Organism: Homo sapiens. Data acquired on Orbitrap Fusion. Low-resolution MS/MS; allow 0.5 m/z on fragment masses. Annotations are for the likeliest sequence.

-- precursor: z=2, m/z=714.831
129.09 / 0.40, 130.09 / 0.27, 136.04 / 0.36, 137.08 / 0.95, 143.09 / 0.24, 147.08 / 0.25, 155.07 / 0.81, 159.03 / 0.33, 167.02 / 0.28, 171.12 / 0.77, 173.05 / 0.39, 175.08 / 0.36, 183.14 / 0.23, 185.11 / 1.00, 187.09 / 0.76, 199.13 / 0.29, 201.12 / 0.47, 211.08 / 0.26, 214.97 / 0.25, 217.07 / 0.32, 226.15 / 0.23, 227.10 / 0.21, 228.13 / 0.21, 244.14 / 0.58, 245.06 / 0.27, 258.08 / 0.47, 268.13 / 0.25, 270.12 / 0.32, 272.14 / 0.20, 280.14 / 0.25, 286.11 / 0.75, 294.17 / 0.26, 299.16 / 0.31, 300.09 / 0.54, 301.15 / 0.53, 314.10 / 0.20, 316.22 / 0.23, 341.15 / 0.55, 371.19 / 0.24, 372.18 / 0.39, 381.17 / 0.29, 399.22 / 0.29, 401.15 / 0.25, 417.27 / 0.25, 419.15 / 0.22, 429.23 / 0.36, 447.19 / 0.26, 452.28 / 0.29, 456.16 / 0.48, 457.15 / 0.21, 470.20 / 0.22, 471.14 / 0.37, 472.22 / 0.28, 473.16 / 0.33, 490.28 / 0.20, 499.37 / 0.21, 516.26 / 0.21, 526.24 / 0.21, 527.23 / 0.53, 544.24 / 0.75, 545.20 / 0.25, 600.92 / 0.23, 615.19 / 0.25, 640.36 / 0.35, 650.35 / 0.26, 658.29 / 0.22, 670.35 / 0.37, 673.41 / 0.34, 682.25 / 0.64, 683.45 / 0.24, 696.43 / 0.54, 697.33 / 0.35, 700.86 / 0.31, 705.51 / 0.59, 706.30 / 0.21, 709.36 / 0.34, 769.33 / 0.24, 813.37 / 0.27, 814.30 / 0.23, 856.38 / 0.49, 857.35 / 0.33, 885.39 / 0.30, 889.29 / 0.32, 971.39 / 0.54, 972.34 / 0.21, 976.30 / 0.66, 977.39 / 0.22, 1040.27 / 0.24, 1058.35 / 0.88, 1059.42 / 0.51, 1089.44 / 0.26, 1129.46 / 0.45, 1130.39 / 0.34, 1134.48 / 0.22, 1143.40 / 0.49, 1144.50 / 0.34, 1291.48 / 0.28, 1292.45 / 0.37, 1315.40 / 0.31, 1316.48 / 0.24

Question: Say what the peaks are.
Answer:
y1	155.07
y2	270.12
y3	341.15
y4	456.16
y5	527.23
y6	640.36
y7	769.33
y8	856.38
y9	971.39
y10	1058.35
y11	1129.46
y13	1315.40
y13(2+)	658.29
b2	171.12
b3	300.09
b4	371.19
y1-H2O	137.08
a2	143.09
a3	272.14
parent-H2O(2+)	705.51
y8+i	857.35
y9+i	972.34
y10+i	1059.42
y11+i	1130.39
y13+i	1316.48

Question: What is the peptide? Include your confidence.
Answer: LGEASDSELADADK[+8.0142] (confidence 99%)

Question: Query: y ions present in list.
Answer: y1, y2, y3, y4, y5, y6, y7, y8, y9, y10, y11 and y13.

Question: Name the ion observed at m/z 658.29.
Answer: m/z 658.29, ion y13(2+), the last 13 residues (GEASDSELADADK), charge 2+.

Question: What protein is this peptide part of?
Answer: Centrosomal protein of 170 kDa (CEP170, Q5SW79), residues 1108 to 1121.

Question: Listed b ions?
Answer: b2, b3 and b4.